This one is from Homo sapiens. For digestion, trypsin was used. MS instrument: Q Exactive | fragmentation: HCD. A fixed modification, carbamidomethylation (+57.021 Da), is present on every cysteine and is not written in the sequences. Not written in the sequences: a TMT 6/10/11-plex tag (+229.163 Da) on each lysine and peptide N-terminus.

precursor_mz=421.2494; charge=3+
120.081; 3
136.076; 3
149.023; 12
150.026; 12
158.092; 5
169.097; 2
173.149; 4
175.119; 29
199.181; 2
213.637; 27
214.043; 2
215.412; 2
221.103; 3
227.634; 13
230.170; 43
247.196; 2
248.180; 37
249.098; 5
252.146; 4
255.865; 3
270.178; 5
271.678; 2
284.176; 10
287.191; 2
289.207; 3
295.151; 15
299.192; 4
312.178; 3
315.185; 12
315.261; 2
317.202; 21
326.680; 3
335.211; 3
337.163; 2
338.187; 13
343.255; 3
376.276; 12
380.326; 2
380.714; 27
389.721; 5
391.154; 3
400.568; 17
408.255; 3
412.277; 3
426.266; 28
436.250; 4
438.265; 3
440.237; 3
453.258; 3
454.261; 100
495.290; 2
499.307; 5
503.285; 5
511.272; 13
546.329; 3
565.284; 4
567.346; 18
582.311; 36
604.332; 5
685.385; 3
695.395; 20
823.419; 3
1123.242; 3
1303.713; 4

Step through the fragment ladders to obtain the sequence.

The precursor, m/z 421.2494 with charge state 3+, has neutral mass 1260.726 Da.

Beginning at water plus a proton (19.018), read the y ions from the C-terminus:
y1 175.119: +156.101 = R
y2 312.178: +137.059 = H
y3 440.237: +128.059 = Q
y4 511.272: +71.035 = A
y5 582.311: +71.039 = A
y6 695.395: +113.084 = L/I
From: last y ion; to: whole peptide (MH+); difference: 566.34 = a stretch that the mass alone does not identify

Stepping through the b ions from the N-terminus, beginning from a proton (1.007):
b1 317.202: +316.195 = S with the terminal +229.16
b2 454.261: +137.059 = H
b3 567.346: +113.085 = L/I

Assigned peptide SHLLAAQHR, theoretical mass 1260.725 Da. Telling L from I takes more than these masses.

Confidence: very strong
Ion assignments: 158.092: y1-NH3, 175.119: y1, 227.634: b2^2, 230.170: cleaved tag, 284.176: b3^2, 289.207: a1, 295.151: y2-NH3, 312.178: y2, 317.202: b1, 337.163: internal AQH, 426.266: a2, 436.250: b2-H2O, 440.237: y3, 454.261: b2, 511.272: y4, 565.284: y5-NH3, 567.346: b3, 582.311: y5, 695.395: y6